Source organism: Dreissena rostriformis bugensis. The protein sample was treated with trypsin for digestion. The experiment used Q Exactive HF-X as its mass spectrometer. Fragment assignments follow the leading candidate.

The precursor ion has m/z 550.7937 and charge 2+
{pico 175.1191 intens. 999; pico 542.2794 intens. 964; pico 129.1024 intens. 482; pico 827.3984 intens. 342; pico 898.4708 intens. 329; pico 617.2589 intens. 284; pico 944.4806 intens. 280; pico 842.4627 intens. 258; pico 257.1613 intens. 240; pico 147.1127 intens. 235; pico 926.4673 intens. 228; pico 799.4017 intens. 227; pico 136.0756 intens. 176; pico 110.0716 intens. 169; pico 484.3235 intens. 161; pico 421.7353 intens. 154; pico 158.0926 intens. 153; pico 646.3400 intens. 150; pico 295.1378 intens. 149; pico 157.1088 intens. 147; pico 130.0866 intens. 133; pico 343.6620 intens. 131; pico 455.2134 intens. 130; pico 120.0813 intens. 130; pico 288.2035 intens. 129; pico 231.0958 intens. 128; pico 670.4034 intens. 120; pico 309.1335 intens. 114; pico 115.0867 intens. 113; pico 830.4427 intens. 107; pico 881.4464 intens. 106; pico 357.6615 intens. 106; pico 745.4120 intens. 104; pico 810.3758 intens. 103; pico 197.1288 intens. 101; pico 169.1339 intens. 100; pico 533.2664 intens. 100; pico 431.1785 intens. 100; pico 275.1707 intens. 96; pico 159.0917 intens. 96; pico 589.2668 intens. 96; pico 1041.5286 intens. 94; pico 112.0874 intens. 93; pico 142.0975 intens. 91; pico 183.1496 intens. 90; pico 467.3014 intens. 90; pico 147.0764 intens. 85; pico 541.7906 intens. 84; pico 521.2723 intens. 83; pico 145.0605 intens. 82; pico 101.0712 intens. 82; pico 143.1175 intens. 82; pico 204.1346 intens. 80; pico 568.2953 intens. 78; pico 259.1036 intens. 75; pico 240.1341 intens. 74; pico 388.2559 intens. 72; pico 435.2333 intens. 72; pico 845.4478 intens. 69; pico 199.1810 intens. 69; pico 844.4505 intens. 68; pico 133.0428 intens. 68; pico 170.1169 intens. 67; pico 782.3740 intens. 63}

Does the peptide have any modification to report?
Yes, the peptide bears carbamidomethylation on C3.

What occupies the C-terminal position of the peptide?
Arginine (R)

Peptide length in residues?
Length: 8 residues.

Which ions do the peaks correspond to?
- y1 +R, 175.12
- y4 +PIV, 484.32
- y5 +W, 670.40
- y6 +C(cam), 830.44
- y7 +N, 944.48
- b3 +RNC(cam), 431.18
- b4 +W, 617.26
- b4^2+, 309.13
- b5^2+ +P, 357.66
- b6 +I, 827.40
- b7 +V, 926.47
- y1-H2O, 157.11
- y1-NH3, 158.09
- y2-NH3, 257.16
- y4-NH3, 467.30
- b6-NH3, 810.38
- a4, 589.27
- a6, 799.40
- a7, 898.47
- precursor-H2O^2+, 541.79
- precursor-NH3^2+, 542.28
- imm. R-NH3, 112.09
- imm. C(cam), 133.04
- imm. W, 159.09

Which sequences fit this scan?
* RNC(cam)WPIVR 0.99